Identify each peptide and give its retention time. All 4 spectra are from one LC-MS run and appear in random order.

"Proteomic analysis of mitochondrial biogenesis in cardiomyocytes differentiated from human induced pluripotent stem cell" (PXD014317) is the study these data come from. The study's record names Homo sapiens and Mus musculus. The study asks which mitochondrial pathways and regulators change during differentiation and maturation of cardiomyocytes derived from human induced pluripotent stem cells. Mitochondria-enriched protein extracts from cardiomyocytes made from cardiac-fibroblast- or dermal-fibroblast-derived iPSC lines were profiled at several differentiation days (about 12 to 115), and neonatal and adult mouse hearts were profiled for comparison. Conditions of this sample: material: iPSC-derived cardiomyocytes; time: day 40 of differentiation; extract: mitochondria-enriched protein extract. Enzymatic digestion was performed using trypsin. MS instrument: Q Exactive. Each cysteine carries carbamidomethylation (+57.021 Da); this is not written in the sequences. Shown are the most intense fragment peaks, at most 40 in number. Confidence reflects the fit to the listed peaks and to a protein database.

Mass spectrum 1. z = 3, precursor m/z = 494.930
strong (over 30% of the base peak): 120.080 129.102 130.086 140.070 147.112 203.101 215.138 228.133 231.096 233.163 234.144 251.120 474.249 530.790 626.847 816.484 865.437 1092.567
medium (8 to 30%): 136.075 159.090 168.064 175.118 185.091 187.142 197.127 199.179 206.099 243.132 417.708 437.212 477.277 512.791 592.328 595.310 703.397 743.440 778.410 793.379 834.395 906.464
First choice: TELDAHLENLLSK
Match probability: 99%
Annotation: 129.102: y1-H2O, 130.086: y1-NH3, 147.112: y1, 203.101: a2, 231.096: b2, 234.144: y2, 437.212: LDAH internal, 477.277: y8++, 512.791: y9++, 626.847: y11++, 703.397: y6, 816.484: y7
Retention time: 142.4 min

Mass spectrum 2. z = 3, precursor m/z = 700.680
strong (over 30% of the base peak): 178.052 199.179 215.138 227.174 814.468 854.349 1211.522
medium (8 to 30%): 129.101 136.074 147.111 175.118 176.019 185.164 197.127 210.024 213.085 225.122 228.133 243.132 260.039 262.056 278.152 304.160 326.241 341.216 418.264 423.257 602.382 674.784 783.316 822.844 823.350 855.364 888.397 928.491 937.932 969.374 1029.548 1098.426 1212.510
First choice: ILVIQNAHLEDAGNYNCR
Match probability: 99%
Annotation: 136.074: imm. Y, 175.118: y1, 199.179: a2, 215.138: LE-CO internal, 225.122: LE-H2O internal, 227.174: b2, 243.132: LE internal, 326.241: b3, 341.216: VIQ internal, 674.784: y11++, 783.316: y6, 822.844: y14-NH3++, 823.350: y14-NH3++ 13C, 854.349: y7, 969.374: y8, 1098.426: y9, 1211.522: y10
Retention time: 120.5 min

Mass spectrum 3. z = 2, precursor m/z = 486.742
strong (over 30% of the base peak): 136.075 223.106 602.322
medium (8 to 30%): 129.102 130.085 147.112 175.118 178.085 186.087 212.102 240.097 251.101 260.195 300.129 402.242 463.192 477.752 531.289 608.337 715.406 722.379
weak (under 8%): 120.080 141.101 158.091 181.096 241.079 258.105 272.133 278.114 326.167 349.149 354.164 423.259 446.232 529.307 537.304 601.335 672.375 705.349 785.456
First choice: SYNANYIK
Match probability: 99%
Annotation: 129.102: y1-H2O, 130.085: y1-NH3, 136.075: imm. Y, 147.112: y1, 158.091: NA-CO internal, 186.087: NA internal, 223.106: a2, 251.101: b2, 260.195: y2, 278.114: YN internal, 300.129: NAN internal, 349.149: YNA internal, 423.259: y3, 463.192: YNAN internal, 537.304: y4, 608.337: y5, 705.349: y6-NH3, 722.379: y6
Retention time: 53.6 min

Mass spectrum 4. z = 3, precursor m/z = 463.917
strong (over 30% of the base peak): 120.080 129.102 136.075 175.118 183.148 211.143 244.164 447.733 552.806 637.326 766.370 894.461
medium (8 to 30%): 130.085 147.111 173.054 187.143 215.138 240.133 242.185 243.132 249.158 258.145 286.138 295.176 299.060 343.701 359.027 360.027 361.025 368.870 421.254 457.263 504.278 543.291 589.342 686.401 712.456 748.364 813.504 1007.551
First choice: DGLPLKESEFVR
Match probability: 99%
Annotation: 120.080: imm. F, 173.054: b2, 175.118: y1, 183.148: LP-CO internal, 211.143: LP internal, 242.185: LK internal, 258.145: a3, 286.138: b3, 368.870: y9+++, 421.254: y3, 447.733: y7++, 504.278: y8++, 552.806: y9++, 637.326: y5, 748.364: y6-H2O, 766.370: y6, 894.461: y7, 1007.551: y8
Retention time: 121.8 min